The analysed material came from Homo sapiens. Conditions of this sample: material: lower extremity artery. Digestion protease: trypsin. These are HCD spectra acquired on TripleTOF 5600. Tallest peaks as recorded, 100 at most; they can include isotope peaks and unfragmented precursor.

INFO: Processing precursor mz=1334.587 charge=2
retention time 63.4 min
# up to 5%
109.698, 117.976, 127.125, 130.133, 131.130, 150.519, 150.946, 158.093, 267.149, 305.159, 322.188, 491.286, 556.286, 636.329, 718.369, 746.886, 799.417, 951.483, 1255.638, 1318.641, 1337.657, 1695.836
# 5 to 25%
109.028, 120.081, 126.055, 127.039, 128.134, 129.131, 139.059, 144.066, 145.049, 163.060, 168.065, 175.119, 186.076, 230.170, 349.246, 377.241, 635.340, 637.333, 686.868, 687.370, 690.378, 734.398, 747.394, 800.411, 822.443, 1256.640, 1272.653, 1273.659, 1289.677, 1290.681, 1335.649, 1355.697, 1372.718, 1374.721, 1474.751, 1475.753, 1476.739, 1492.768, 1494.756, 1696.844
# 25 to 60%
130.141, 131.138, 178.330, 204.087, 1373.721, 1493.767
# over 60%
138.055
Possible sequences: {"(+229.16)-FN(+1378.48)GSVSFFR": "90%"}
PTMs: a TMT 6/10/11-plex tag on the N-terminus and an N-glycan of composition HexNAc2Hex6 on N2
Formula: C110[13C]4H175N16[15N]O55
Cleavages seen: 6 of 8
From protein: Microfibril-associated glycoprotein 4 (MFAP4, P55083)
Residues: 86-94
Organism: Homo sapiens
Residues whose order the peaks leave open: G3-S4, S6-F7
Assigned peaks: 138.055 oxonium HexNAc fragment | 131.138 tag reporter | 130.141 tag reporter | 204.087 oxonium HexNAc | 168.065 oxonium HexNAc-2H2O | 1492.768 Y1 | 230.170 intact tag | 186.076 oxonium HexNAc-H2O | 175.119 y(1) | 128.134 tag reporter | 1289.677 Y0 | 1290.681 Y0 isotope | 129.131 tag reporter | 635.340 b(4) | 747.394 Y1 2+ isotope | 377.241 b(1) | 144.066 oxonium HexNAc fragment | 139.059 oxonium HexNAc fragment isotope | 120.081 imm. F | 1696.844 Y2 isotope | 349.246 a(1) | 734.398 b(5) | 799.417 y(7) | 746.886 Y1 2+ | 127.125 tag reporter | 1695.836 Y2 | 951.483 b(7)-NH3 | 491.286 b(2) | 322.188 y(2) | 556.286 y(4) | 158.093 y(1)-NH3 | 305.159 y(2)-NH3 | 130.133 tag reporter